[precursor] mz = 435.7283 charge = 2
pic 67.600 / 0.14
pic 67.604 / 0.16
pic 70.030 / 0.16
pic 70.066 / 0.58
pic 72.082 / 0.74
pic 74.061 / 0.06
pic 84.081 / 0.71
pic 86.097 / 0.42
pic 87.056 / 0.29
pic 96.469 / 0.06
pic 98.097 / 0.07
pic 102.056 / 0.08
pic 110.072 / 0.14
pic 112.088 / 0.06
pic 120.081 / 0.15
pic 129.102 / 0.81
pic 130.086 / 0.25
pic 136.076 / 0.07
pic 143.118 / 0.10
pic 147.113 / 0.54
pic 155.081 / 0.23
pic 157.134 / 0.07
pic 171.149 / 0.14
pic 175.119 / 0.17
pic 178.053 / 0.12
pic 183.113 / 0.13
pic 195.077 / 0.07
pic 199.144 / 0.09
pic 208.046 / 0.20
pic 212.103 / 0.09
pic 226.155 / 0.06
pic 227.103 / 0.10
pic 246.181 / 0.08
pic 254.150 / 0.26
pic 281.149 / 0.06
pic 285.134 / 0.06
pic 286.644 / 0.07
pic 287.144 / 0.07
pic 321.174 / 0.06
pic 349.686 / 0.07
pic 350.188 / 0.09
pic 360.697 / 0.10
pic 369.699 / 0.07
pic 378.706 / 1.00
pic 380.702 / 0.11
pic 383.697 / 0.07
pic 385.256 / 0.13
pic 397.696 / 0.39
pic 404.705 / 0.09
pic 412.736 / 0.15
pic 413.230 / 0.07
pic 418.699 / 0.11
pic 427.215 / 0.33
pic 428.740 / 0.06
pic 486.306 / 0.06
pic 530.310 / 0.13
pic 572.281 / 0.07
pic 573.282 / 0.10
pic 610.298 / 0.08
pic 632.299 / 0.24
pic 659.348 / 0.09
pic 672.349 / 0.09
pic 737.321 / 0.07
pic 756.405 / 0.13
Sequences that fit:
#1 NPEHFVK | 98%
Monoisotopic mass: 869.4396 Da
Precursor mass error: +2.9 ppm
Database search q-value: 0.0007
Source protein: Structural maintenance of chromosomes protein 5 (WBGene00112337, A0A2A6D383)
Organism: Pristionchus pacificus
Precursor neutral mass: 869.442 Da
Residues whose order the peaks leave open: H4-F5
Assignments: 147.113 (y1) | 246.181 (y2) | 530.310 (y4) | 659.348 (y5) | 756.405 (y6) | 378.706 (y6 2+) | 212.103 (b2) | 129.102 (y1-H2O) | 130.086 (y1-NH3) | 321.174 (y5-H2O 2+) | 369.699 (y6-H2O 2+) | 195.077 (b2-NH3) | 87.056 (a1) | 427.215 (parent-NH3 2+) | 227.103 (int(PE)) | 285.134 (int(HF)) | 610.298 (int(PEHFV)) | 70.066 (immonium P) | 72.082 (immonium V) | 84.081 (immonium K-NH3) | 102.056 (immonium E) | 110.072 (immonium H) | 120.081 (immonium F)

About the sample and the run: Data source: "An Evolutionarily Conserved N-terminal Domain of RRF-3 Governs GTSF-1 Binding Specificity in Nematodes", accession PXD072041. The study's record names Caenorhabditis briggsae and Pristionchus pacificus. Gravid adult lysate immunoprecipitation; short SDS-PAGE run, in-gel trypsin digestion, StageTip desalting; nano-LC C18 94 min gradient on Q Exactive Plus, top 10 data-dependent acquisition, label-free quantification with MaxQuant. The sample: material: whole animals (gravid adults); genotype: wild type; treatment: IgG control (rabbit IgG); time: adult; extract: immunoprecipitation. Digested with trypsin. Tandem mass spectra were obtained on Q Exactive Plus by means of HCD fragmentation.